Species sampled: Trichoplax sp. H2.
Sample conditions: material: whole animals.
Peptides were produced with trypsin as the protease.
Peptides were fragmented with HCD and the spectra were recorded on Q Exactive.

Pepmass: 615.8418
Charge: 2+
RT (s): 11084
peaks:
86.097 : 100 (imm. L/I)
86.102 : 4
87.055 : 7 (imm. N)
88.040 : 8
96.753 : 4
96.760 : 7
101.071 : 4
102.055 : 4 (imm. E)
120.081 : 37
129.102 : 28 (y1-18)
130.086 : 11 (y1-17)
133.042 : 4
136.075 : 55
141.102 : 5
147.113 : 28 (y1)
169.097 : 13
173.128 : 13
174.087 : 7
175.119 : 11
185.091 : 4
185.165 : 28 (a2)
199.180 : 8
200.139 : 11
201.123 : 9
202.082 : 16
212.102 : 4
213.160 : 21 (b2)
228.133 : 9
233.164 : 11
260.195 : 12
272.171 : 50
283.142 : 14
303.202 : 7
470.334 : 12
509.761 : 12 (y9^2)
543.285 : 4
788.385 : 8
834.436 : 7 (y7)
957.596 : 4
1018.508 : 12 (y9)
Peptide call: VLPSITNEVMK (prob. 90%)
Modifications: none | Molecular formula: C54H95N13O17S | Share of listed intensity explained: 42% | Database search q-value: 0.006 | From protein: Prohibitin (TRIADDRAFT_64271, B3S840) | Location: 118-128 | Neutral mass: 1229.669 Da | Stretches of unproven order: V1-L2, P3-S4, I5-M10